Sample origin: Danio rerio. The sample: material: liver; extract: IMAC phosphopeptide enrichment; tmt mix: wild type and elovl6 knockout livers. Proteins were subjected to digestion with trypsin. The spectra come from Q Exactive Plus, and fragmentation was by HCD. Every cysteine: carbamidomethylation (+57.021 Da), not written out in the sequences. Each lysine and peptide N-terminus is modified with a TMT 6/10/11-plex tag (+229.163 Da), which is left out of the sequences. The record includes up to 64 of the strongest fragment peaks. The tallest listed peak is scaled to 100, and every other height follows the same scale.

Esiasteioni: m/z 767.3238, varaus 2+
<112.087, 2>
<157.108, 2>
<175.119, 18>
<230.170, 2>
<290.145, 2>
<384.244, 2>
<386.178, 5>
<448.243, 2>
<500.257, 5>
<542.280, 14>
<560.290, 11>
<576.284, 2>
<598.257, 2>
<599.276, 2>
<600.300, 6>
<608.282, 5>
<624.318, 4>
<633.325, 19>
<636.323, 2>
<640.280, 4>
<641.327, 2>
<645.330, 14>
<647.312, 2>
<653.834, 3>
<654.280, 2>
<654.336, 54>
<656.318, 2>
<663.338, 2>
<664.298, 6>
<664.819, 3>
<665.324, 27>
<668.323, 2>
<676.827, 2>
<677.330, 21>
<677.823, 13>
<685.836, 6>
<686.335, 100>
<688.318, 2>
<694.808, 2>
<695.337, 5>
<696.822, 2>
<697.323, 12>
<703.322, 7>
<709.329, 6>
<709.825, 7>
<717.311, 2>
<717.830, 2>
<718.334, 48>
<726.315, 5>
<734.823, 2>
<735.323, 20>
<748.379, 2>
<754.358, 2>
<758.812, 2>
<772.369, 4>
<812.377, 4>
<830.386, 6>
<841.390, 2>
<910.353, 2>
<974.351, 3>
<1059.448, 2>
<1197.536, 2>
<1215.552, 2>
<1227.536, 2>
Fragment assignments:
175.12 → y1+
290.15 → y2+
560.29 → y5+
772.37 → y7+
448.24 → b2+
974.35 → b6+
157.11 → y1-H2O+
542.28 → y5-H2O+
754.36 → y7-H2O+
841.39 → y8-H3PO4+
384.24 → b2-CH4SO+
664.30 → b4-H3PO4+
910.35 → b6-CH4SO+
718.33 → p-H3PO4++
735.32 → p-CH4SO++
758.81 → p-NH3++
386.18 → DGGR internal
598.26 → PDGGRD internal
112.09 → Imm-R-NH3
230.17 → whole tag
Likeliest peptide: M[Oxidation]AM[Oxidation]S[Phospho]PDGGRDR
Probability: 99%
Also possible: none found
Modified residues: oxidation on M1, oxidation on M3 and phosphorylation on S4
Formula: C53[13C]4H98N18[15N]O24PS2
Precursor mass error: +1.0 ppm
Cleavages seen: 5 of 10
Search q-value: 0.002
Protein: Zinc finger CCCH domain-containing protein 18 (zc3h18, Q1LUE5)
Protein positions: 1037-1047
Protein's organism: Danio rerio